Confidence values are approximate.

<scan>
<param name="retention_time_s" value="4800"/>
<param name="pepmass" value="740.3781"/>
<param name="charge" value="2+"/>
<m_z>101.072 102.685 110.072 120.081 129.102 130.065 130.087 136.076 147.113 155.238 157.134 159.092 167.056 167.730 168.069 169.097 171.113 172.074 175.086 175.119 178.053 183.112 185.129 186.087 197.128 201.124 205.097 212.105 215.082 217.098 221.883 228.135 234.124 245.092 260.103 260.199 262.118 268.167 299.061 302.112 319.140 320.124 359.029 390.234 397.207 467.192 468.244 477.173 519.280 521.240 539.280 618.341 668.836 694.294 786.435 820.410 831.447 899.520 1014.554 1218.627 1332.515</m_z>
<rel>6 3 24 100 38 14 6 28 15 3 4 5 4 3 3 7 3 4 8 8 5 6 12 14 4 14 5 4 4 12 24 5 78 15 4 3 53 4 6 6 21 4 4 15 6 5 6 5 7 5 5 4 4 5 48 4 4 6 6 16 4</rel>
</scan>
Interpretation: NFGFDLPAVEAATK (near certain, 99%)
Modifications: none; Precursor mass error: +0.7 ppm; Order not shown by the fragments: N1-F2, P7-A8, A11-T13
Fragment assignments: 120.081 is immonium F, 129.102 is y1-H2O, 130.087 is y1-NH3, 147.113 is y1, 169.097 is int(PA), 171.113 is int(AV), 205.097 is int(FG), 234.124 is a2, 245.092 is b2-NH3, 262.118 is b2, 268.167 is int(PAV), 302.112 is b3-NH3, 319.140 is b3, 320.124 is int(GFD), 390.234 is y4, 397.207 is int(DLPA), 467.192 is int(FGFD), 468.244 is int(PAVEA), 519.280 is y5, 539.280 is int(PAVEAA), 618.341 is y6, 786.435 is y8, 899.520 is y9, 1014.554 is y10, 1218.627 is y12

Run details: Organism(s): Homo sapiens. Conditions of this sample: material: colon tissue; method: LC-MS/MS, Q Exactive HF. MS2 fragmentation method: HCD.